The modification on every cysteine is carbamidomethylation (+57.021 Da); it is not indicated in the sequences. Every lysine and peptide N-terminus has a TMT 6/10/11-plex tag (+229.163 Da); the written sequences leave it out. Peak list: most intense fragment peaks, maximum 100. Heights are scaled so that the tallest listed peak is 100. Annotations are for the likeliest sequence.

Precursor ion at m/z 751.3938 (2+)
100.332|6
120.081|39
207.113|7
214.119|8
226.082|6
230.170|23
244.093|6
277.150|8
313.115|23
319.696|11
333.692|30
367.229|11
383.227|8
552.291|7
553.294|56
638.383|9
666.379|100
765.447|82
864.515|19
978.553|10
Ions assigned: 367.229 is b1, 553.294 is b3, 666.379 is b4, 765.447 is b5, 864.515 is b6, 978.553 is b7, 638.383 is a4, 214.119 is int(VN), 226.082 is int(NE-H2O), 244.093 is int(NE), 120.081 is imm F, 230.170 is cleaved tag
Peptide candidates:
1. HGEIVVNESFAA (confident, 99%)
Modifications: only the fixed ones
Mass error: -3.0 ppm
Share of listed intensity explained: 79%
Source protein: Glutathione S-transferase rho (gstr, Q1L907)
Location: 62-73
Protein's organism: Danio rerio
Measured neutral mass: 1500.773 Da
Peptide ends: one end was not made by the enzyme
Residues whose order the peaks leave open: G2-E3, E8-A12

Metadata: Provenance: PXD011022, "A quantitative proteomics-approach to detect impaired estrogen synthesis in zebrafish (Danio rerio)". Material from Danio rerio was analysed. Sample details: material: liver; time: 21 days exposure. Enzyme used for proteolysis: trypsin. The mass spectrometer used for acquisition was Q Exactive.